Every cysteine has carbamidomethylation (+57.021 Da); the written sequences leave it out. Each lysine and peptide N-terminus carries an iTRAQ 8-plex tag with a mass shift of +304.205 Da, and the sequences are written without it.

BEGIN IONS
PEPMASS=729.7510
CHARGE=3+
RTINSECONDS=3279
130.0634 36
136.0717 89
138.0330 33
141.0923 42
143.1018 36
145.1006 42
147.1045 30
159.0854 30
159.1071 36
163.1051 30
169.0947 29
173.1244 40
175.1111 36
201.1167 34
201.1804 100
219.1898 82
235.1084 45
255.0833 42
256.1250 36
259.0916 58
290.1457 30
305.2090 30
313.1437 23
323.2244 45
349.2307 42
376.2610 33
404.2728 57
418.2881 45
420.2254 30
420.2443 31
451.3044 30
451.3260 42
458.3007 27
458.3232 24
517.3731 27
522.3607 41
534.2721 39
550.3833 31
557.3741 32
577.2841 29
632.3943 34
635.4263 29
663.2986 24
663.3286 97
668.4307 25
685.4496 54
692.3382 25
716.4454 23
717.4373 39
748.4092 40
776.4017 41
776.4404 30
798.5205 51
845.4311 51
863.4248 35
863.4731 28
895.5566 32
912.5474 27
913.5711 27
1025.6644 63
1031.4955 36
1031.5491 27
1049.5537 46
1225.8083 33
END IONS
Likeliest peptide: DNELSVSLLNIQVGLIR, secure
Mods: only the fixed ones | Precursor mass error: -12.1 ppm | Cleavages seen: 11 of 16 | Precursor neutral mass: 2186.231 Da
Peak assignments: 305.21 -> intact tag; 420.24 -> b1; 458.30 -> y4; 534.27 -> b2; 557.37 -> y5; 663.33 -> b3; 748.41 -> a4; 776.40 -> b4; 798.52 -> y7; 845.43 -> b5-H2O; 863.42 -> b5; 912.55 -> y8; 1025.66 -> y9; 1031.55 -> b7-H2O; 1049.55 -> b7

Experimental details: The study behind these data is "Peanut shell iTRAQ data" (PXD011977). The analysed material came from Arachis hypogaea. Sample details: run type: fraction series; material: shell; extract: high-pH reversed-phase peptide fraction; itraq channels: mixed treatment conditions. Protein cleavage by trypsin. Mass spectrometer used: TripleTOF 5600.